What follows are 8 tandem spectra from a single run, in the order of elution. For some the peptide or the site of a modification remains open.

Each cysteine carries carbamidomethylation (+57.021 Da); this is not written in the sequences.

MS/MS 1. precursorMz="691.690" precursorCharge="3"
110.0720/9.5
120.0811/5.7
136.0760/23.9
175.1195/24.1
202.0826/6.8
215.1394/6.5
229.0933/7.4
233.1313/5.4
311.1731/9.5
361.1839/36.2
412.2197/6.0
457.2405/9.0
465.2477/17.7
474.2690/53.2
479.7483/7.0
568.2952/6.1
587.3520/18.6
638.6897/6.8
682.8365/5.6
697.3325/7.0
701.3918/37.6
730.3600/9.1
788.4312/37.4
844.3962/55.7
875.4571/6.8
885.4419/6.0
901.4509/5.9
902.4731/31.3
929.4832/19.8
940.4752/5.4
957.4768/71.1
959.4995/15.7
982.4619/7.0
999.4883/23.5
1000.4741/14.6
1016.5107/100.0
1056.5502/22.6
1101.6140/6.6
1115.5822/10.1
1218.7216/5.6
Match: GATLSHYNIVNNSNILGER at M+1 [fairly high, 90%]
Peak annotations:
110.0720 imm H
136.0760 imm Y
175.1195 y1
202.0826 int(NS)
215.1394 int(TL)
229.0933 int(NN)
361.1839 y3
412.2197 b5-H2O
457.2405 y4-NH3
474.2690 y4
587.3520 y5
701.3918 y6
730.3600 b7
788.4312 y7
844.3962 b8
885.4419 y8-NH3
902.4731 y8
929.4832 a9
940.4752 b18-H2O 2+
957.4768 b9
999.4883 y9-NH3
1016.5107 y9
1056.5502 b10
1115.5822 y10

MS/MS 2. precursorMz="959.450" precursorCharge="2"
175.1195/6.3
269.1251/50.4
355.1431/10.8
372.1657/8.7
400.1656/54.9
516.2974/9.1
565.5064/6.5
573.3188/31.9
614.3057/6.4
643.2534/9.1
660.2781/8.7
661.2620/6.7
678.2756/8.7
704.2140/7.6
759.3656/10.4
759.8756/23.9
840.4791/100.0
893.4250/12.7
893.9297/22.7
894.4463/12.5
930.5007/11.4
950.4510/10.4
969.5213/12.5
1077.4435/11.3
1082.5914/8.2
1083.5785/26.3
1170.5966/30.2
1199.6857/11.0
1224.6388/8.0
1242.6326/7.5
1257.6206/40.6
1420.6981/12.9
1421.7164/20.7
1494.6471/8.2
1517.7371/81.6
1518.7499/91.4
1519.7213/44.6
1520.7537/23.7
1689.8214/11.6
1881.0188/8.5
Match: MPGNPYSSNEPGIGPLMR at M+1 [fairly high, 85%] / MPGN(deam)PYSSNEPGIGPLMR [very low, 5%]
The extra dalton could be deamidation or an isotope peak.
Peak annotations (best match):
175.1195 y1
269.1251 int(PGN)
400.1656 b4
516.2974 y4
573.3188 y5
643.2534 b6-NH3
660.2781 b6
678.2756 int(PYSSNE)
759.3656 y14 2+
840.4791 y8
893.4250 y17 2+
893.9297 y17 2+ isotope
950.4510 parent-NH3 2+
969.5213 y9
1077.4435 b10
1083.5785 y10
1170.5966 y11
1257.6206 y12
1420.6981 y13
1517.7371 y14
1518.7499 y14 isotope

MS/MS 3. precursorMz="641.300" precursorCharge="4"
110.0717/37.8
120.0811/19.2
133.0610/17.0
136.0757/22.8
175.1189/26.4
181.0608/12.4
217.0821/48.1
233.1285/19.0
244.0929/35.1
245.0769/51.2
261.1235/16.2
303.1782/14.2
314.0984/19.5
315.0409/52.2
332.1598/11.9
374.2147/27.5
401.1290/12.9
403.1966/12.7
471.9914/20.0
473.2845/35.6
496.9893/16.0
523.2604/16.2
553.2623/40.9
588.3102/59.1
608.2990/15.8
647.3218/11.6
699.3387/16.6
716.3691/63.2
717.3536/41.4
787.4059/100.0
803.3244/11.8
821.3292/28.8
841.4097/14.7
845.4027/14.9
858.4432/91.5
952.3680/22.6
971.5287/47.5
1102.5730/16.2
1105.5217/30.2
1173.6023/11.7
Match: DQ(deam)YSHLLSDHFLPYQGHNSFR [medium, 70%] / DQYSHLLSDHFLPYQGHNSFR at M+1 [very low, 20%]
The extra dalton could be deamidation or an isotope peak.
Peak annotations (best match):
110.0717 imm H
120.0811 imm F
136.0757 imm Y
175.1189 y1
217.0821 a2
245.0769 b2
523.2604 y4
553.2623 y9 2+
699.3387 y6-H2O
845.4027 y7
1105.5217 y9

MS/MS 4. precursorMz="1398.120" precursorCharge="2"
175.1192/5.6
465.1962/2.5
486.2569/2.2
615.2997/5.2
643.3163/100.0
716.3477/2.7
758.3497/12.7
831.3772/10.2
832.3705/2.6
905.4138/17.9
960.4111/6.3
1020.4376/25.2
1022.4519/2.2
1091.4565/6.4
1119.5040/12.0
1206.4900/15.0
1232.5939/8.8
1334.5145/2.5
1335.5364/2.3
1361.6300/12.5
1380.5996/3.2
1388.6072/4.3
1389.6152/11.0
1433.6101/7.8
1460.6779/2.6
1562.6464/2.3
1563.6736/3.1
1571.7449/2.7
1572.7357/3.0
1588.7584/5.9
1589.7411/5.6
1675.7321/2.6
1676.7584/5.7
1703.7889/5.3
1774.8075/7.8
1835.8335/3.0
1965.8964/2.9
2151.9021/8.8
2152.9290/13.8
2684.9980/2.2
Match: KEVEETDEMDQVELVDFDPNQER at M+1 [fairly high, 90%]
Peak annotations:
175.1192 y1
486.2569 b4
615.2997 b5
643.3163 y5
716.3477 b6
758.3497 y6
831.3772 b7
905.4138 y7
960.4111 b8
1020.4376 y8
1091.4565 b9
1119.5040 y9
1206.4900 b10
1232.5939 y10
1361.6300 y11
1388.6072 parent-H2O 2+
1433.6101 b12
1562.6464 b13
1571.7449 y13-NH3
1572.7357 y13-NH3 isotope
1588.7584 y13
1675.7321 b14
1703.7889 y14
1774.8075 b15

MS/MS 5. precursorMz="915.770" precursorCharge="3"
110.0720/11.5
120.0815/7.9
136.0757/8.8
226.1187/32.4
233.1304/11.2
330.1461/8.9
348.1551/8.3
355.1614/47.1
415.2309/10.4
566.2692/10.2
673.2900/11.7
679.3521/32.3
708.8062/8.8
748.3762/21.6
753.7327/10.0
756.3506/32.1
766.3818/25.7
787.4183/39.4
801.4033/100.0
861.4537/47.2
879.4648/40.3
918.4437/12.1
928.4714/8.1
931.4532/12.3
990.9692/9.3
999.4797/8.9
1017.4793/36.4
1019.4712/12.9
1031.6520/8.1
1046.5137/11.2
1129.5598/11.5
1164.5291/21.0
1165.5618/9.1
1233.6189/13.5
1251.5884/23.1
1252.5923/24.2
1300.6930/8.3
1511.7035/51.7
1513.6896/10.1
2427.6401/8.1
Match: NHNSLLSLPQEPYSFSEPAQQAMR at M+1 [fairly high, 85%]
Peak annotations:
110.0720 imm H
120.0815 imm F
136.0757 imm Y
226.1187 int(PQ)
330.1461 int(PYS-H2O)
348.1551 int(PYS)
355.1614 int(PQE)
566.2692 b5
679.3521 b6
748.3762 b7-H2O
756.3506 y13 2+
766.3818 b7
801.4033 y7
861.4537 b8-H2O
879.4648 b8
999.4797 y9-H2O
1017.4793 y9
1164.5291 y10
1233.6189 b11
1251.5884 y11
1252.5923 y11 isotope
1511.7035 y13

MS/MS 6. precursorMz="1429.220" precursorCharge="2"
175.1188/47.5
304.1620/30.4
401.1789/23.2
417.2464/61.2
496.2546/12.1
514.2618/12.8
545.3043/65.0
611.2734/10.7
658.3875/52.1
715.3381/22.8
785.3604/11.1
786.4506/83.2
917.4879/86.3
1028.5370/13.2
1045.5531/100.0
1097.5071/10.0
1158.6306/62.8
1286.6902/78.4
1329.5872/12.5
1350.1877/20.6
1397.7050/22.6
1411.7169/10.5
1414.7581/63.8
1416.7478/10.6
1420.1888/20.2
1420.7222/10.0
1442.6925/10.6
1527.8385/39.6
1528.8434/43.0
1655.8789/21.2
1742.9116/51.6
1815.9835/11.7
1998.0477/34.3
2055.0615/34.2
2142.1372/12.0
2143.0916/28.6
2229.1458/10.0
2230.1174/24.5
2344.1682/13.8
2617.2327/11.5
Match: SAGGQLNSSGPSASQLQQLQMQLQLER at M+1 [fairly high, 90%]
Peak annotations:
175.1188 y1
304.1620 y2
401.1789 b5
417.2464 y3
496.2546 b6-H2O
514.2618 b6
545.3043 y4
611.2734 b7-NH3
658.3875 y5
715.3381 b8
786.4506 y6
917.4879 y7
1028.5370 y8-NH3
1045.5531 y8
1158.6306 y9
1286.6902 y10
1329.5872 b15
1397.7050 y11-NH3
1414.7581 y11
1420.1888 parent-NH3 2+
1442.6925 b16
1527.8385 y12
1528.8434 y12 isotope
1655.8789 y13
1742.9116 y14
1998.0477 y17
2055.0615 y18
2229.1458 y20

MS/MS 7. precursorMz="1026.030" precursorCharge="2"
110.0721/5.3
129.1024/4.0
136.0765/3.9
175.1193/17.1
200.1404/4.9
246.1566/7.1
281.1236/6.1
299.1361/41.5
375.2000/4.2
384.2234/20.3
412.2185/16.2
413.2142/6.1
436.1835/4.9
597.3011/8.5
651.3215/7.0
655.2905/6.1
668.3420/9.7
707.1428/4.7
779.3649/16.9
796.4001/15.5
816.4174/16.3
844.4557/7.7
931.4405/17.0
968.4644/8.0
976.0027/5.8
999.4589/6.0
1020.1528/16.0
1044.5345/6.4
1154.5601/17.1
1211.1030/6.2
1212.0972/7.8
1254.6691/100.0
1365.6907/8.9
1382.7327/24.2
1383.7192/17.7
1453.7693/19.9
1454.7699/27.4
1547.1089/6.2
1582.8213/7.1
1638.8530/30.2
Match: PSNIGQAQPIIDQLAEEAR at M+1 [fairly high, 90%]
Peak annotations:
175.1193 y1
246.1566 y2
281.1236 b3-H2O
299.1361 b3
375.2000 y3
384.2234 a4
412.2185 b4
413.2142 int(NIGQ)
597.3011 b6
668.3420 b7
779.3649 b8-NH3
796.4001 b8
816.4174 y7
1044.5345 y9
1254.6691 y11
1382.7327 y12
1453.7693 y13
1454.7699 y13 isotope
1638.8530 y15

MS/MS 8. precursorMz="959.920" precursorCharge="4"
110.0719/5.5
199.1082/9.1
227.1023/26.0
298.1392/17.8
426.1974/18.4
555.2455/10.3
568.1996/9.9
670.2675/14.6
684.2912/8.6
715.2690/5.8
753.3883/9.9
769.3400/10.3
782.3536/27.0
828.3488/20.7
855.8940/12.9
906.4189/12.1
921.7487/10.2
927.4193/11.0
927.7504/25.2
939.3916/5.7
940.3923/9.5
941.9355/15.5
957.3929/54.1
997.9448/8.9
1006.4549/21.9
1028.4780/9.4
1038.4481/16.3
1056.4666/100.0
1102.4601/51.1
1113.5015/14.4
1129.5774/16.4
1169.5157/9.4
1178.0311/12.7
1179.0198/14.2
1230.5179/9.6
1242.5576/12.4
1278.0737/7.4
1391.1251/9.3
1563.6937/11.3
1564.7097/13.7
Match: EGDHEFLEVPEAQEDVEATFPVHQPGNYSCSYR [fairly high, 90%]
Peak annotations:
110.0719 imm H
199.1082 int(PE-CO)
227.1023 int(PE)
298.1392 int(PEA)
426.1974 int(PEAQ)
555.2455 int(PEAQE)
568.1996 b5
670.2675 int(PEAQED)
715.2690 b6
828.3488 b7
927.7504 y24 3+
939.3916 b8-H2O
957.3929 b8
997.9448 y17-H2O 2+
1028.4780 a9
1038.4481 b9-H2O
1056.4666 b9
1169.5157 y20-H2O 2+
1242.5576 y21 2+
1278.0737 y22 2+
1391.1251 y24 2+
1564.7097 y13

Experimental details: Species of origin: Homo sapiens. The protein sample was treated with trypsin for digestion. Fragmentation was done with HCD.